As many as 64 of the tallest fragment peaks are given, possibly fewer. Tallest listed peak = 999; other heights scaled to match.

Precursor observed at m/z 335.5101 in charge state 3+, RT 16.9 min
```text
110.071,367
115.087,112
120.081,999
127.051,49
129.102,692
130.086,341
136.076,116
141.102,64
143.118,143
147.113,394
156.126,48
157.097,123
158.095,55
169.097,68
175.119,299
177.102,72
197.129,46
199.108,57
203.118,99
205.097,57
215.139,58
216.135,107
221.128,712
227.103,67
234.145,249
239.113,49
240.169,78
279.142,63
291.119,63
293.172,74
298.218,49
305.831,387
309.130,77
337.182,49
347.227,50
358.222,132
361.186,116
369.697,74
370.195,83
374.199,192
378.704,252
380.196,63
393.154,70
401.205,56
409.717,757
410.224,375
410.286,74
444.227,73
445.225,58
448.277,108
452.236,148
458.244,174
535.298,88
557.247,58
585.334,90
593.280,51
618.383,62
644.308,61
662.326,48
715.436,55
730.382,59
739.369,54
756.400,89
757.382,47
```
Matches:
1) TFGNHTLSK (very strong, 99%)
Modifications: none | Monoisotopic mass: 1003.5087 Da | Protein: Oxidation resistance protein 1 (Oxr1, Q4KMM3) | Species: Mus musculus | Order not fixed by the main ion series: G3-N4
Peak identities: 147.113: y1; 234.145: y2; 347.227: y3; 448.277: y4; 585.334: y5; 293.172: y5²⁺; 756.400: y7; 378.704: y7²⁺; 452.236: y8²⁺; 557.247: b5; 129.102: y1-H2O; 130.086: y1-NH3; 216.135: y2-H2O; 739.369: y7-NH3; 369.697: y7-H2O²⁺; 370.195: y7-NH3²⁺; 221.128: a2; 177.102: internal FG-CO; 197.129: internal TL-H2O; 205.097: internal FG; 215.139: internal TL; 239.113: internal HT; 309.130: internal GNH; 110.071: Imm-H; 120.081: Imm-F

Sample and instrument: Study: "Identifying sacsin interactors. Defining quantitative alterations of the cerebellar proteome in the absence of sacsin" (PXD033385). Organisms in this study: Homo sapiens and Mus musculus. Sample details: strain: C57BL/6; material: cerebellum; genotype: wild type; extract: whole tissue lysate (8 M urea); method: Orbitrap Exploris 480. Enzymatic digestion was performed using trypsin. These are HCD spectra.